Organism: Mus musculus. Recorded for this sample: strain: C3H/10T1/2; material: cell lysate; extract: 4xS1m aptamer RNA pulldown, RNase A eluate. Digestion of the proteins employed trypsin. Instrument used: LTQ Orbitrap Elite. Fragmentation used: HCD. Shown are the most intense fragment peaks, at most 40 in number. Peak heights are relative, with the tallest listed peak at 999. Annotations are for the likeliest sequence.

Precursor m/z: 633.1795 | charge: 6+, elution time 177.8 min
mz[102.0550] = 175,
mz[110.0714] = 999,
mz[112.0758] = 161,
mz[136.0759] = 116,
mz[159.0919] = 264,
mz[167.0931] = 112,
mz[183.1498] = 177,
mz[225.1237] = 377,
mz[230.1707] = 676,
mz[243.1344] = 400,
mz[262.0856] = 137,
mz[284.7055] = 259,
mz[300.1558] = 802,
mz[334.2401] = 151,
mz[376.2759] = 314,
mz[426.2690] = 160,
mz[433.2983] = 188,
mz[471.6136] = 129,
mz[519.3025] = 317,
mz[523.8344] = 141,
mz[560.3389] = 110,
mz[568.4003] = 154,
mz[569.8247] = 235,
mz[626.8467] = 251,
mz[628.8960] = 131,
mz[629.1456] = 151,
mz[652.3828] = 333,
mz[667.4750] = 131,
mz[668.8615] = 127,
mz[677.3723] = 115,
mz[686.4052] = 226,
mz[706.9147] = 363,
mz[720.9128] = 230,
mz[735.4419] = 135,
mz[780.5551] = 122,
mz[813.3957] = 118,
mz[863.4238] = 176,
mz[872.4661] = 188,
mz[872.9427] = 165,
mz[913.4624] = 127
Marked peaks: y1+ (376.2759) | y2+ (433.2983) | y5++ (426.2690) | y7++ (519.3025) | y8++ (569.8247) | y9++ (626.8467) | y10++ (677.3723) | b2+ (243.1344) | b3+ (300.1558) | y4-NH3+ (735.4419) | y10-NH3++ (668.8615) | y12-NH3++ (813.3957) | y13-H2O++ (863.4238) | b2-H2O+ (225.1237) | a1+ (102.0550) | int TC[Carbamidomethyl] (262.0856) | int PIK[TMT6plex] (568.4003) | int VPIK[TMT6plex] (667.4750) | int PIK[TMT6plex]VL (780.5551) | imm. H (110.0714) | imm. Y (136.0759) | whole tag (230.1707)
Best match: [Acetyl]-SIGVPIK[TMT6plex]VLHEAEGHIVTC[Carbamidomethyl]ETNTGEVYRGK[TMT6plex] - 90%
Modified residues: acetylation on the N-terminus, a TMT 6/10/11-plex tag on K7, carbamidomethylation on C19 and a TMT 6/10/11-plex tag on K30; Molecular formula: C161[13C]8H275N43[15N]2O51S; Matched intensity: 65%; Protein match: Small nuclear ribonucleoprotein Sm D3 (Snrpd3, P62320); Organism: Mus musculus